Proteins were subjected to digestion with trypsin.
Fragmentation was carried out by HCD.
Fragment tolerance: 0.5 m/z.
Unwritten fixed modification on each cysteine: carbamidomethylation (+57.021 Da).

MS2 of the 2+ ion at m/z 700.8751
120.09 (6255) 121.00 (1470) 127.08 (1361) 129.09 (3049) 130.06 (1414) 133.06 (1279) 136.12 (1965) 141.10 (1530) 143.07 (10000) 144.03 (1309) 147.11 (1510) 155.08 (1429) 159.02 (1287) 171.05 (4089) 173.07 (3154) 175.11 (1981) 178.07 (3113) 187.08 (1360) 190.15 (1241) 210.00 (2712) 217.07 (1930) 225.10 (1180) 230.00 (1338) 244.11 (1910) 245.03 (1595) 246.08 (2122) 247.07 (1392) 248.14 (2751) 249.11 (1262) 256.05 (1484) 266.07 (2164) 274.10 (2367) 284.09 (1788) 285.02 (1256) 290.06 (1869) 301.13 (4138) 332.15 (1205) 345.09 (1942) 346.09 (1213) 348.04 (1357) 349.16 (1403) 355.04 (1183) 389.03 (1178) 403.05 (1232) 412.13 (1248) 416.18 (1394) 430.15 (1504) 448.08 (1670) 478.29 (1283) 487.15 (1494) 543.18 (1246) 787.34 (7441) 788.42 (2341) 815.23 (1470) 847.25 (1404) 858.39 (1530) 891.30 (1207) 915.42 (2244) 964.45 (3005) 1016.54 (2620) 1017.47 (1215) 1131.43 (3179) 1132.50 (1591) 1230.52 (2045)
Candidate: AVVDTGAPFIEGPK, 99%
PTMs: none | Calculated monoisotopic mass: 1399.7347 Da | Explained intensity: 46% | Bond coverage: 9 of 13 | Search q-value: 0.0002
Peak labels: 147.11 -> y1, 244.11 -> y2, 301.13 -> y3, 430.15 -> y4, 787.34 -> y7, 915.42 -> y9, 1016.54 -> y10, 1131.43 -> y11, 1230.52 -> y12, 171.05 -> b2, 129.09 -> y1-18, 284.09 -> y3-17, 412.13 -> y4-18, 143.07 -> a2, 543.18 -> b6 or y5, 858.39 -> y8 or b9, 120.09 -> immonium F, 788.42 -> y7+i, 1017.47 -> y10+i, 1132.50 -> y11+i